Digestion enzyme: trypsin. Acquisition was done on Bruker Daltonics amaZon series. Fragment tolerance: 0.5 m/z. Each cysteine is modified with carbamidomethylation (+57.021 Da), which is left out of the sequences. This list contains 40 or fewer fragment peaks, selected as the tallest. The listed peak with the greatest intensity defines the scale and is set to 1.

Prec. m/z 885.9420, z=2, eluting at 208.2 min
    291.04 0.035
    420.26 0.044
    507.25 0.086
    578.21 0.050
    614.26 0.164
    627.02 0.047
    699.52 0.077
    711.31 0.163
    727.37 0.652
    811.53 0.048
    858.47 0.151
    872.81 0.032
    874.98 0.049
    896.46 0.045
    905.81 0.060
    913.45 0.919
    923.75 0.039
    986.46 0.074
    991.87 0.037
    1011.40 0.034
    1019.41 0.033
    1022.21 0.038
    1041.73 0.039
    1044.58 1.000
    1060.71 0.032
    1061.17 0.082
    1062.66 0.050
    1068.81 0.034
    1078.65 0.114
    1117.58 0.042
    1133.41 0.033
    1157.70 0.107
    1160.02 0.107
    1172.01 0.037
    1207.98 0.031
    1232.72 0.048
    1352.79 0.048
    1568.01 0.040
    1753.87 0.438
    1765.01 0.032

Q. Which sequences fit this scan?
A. (-17.03)-QFGANLIWFGFSESGK
Certainty: 99%
Close rivals: none in contention

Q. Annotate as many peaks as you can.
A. 420.26 (y4), 507.25 (y5), 614.26 (b6), 627.02 (y11-H2O++), 699.52 (a7), 711.31 (y7), 727.37 (b7), 858.47 (y8), 896.46 (b8-NH3), 913.45 (b8), 1044.58 (y9), 1060.71 (b9), 1117.58 (b10), 1157.70 (y10)

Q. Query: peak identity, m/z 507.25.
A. Peak at m/z 507.25, assigned y5: the last 5 residues (SESGK), charge 1+.

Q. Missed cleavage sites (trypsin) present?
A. No site was missed.